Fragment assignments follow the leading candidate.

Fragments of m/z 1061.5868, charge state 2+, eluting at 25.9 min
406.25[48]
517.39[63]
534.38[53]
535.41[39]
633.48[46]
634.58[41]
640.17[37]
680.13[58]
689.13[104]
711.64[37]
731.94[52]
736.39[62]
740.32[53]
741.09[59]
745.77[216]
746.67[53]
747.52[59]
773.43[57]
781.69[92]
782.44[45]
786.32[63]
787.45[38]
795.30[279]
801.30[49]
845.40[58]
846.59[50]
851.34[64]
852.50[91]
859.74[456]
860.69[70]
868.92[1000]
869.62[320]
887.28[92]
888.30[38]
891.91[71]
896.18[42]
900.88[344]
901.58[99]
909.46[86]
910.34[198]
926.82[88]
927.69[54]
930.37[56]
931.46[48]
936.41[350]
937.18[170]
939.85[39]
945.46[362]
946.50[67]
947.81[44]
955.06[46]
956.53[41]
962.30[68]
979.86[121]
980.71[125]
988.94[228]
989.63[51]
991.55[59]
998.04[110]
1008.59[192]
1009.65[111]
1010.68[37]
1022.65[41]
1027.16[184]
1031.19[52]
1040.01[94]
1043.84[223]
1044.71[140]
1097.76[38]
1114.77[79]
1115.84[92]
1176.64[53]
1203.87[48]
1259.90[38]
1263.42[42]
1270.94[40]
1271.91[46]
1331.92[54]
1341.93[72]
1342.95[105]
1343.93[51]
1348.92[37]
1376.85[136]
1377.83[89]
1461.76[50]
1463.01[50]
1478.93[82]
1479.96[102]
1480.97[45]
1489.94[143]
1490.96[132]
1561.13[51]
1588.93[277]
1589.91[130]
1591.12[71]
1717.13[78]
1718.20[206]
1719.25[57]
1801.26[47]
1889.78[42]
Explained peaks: y4 = 406.25, y5 = 534.38, y6 = 633.48, y8 = 845.40, y11 = 1114.77, y12 = 1270.94, y13 = 1341.93, y14 = 1478.93, y17^2+ = 868.92, b8 = 781.69, b9 = 852.50, b10 = 1008.59, b12 = 1176.64, b14 = 1376.85, b14^2+ = 689.13, b15 = 1489.94, b15^2+ = 745.77, b16 = 1588.93, b16^2+ = 795.30, b17 = 1717.13, b19^2+ = 945.46, b20^2+ = 988.94, y5-NH3 = 517.39, y11-NH3 = 1097.76, y17-H2O = 1718.20, b10-NH3 = 991.55, b10 isotope = 1009.65, b14 isotope = 1377.83, b15 isotope = 1490.96, b16 isotope = 1589.91, y17-H2O isotope = 1719.25
Sequences that fit: {"VTADSGIHARPATVLVQTASK": 0.99}
PTMs: none
Chemical formula: C91H156N28O30
Calculated monoisotopic mass: 2121.1542 Da
Precursor error: +2.3 ppm
Cleavages seen: 13 of 20
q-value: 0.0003
Source protein: Phosphocarrier protein HPr (ptsH, P08877)
Protein positions: 8-28
Order not shown by the fragments: V1-D4, S5-I7, P11-A12, T18-A19

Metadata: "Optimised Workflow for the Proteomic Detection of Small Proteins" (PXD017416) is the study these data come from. The analysed material came from Bacillus subtilis subsp. subtilis str. 168. Experimental condition: strain: 168 trp+; material: cells (intracellular proteins); extract: Lys-C digest; method: LTQ Orbitrap Elite, CID. The method of fragmentation was CID. Fragment m/z values are accurate only to about 0.5.